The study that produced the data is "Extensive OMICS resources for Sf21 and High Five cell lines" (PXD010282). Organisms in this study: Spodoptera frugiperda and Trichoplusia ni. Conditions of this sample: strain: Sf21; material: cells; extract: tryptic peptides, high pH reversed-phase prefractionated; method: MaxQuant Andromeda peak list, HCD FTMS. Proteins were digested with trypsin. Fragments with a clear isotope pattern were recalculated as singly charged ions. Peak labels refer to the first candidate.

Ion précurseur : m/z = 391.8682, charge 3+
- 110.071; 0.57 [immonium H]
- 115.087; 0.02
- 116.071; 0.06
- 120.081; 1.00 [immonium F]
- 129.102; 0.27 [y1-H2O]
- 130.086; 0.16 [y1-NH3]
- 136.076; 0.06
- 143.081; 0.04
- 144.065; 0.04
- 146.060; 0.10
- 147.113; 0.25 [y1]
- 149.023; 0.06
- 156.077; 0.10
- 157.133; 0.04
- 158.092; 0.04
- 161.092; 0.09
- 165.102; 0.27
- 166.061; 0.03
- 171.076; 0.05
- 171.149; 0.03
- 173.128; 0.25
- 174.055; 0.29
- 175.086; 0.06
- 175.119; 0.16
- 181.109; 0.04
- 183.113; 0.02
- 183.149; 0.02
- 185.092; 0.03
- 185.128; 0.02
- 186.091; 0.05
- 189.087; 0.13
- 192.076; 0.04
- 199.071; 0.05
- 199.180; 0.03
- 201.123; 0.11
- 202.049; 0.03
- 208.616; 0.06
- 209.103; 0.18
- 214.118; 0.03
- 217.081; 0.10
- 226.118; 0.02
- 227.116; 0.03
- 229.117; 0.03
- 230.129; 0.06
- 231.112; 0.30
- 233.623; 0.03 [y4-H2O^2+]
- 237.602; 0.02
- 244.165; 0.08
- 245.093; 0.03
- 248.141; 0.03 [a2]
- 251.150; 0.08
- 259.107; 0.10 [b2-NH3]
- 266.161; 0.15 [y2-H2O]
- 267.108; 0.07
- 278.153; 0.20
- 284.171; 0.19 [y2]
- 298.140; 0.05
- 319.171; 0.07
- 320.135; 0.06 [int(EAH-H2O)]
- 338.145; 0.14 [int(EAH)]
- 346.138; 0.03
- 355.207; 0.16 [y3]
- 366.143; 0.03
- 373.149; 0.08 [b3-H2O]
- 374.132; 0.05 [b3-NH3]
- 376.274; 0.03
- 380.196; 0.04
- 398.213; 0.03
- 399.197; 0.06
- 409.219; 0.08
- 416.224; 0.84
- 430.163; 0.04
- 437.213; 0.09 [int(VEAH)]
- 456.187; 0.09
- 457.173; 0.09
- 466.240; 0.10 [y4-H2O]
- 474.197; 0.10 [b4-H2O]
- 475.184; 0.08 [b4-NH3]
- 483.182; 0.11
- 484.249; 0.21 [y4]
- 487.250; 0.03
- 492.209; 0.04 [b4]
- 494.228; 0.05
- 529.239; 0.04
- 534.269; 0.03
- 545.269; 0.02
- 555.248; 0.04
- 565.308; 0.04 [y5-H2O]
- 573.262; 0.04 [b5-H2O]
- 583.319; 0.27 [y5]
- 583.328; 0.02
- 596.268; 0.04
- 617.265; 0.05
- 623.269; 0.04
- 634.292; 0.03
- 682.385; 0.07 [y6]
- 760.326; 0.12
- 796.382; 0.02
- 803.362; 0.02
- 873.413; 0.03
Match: QFDTVVEAHK
Reliability: 99%
Alternatives: -
Molecular formula: C52H80N14O17
Precursor mass error: +0.2 ppm
Order not shown by the fragments: Q1-T4